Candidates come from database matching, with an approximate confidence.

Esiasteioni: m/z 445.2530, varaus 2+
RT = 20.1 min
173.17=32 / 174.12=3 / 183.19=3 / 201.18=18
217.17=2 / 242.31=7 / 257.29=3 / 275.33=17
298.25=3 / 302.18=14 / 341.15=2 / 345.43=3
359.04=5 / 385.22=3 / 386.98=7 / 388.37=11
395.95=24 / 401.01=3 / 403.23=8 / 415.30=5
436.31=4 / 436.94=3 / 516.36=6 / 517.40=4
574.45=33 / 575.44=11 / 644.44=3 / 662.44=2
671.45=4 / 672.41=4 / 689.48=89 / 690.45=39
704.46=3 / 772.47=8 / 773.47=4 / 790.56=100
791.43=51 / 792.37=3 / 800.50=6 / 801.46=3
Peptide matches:
1) VTDGEIKK: near certain
Mods: none; Bonds covered: 5 of 7; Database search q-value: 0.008; Neutral mass: 888.491 Da
Assigned peaks:
790.56	y7
689.48	y6
791.43	y7 isotope
690.45	y6 isotope
574.45	y5
173.17	a2
395.95	y7(2+)
201.18	b2
275.33	y2
388.37	y3
575.44	y5 isotope
772.47	y7-H2O
671.45	y6-H2O
436.31	parent-H2O(2+)
298.25	b3-H2O
183.19	b2-H2O
257.29	y2-H2O

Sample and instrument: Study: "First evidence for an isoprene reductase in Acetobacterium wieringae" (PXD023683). Proteolysis was carried out with trypsin. Measured on Orbitrap Fusion Lumos (HCD). The fragment scans are low resolution (about ±0.5 m/z).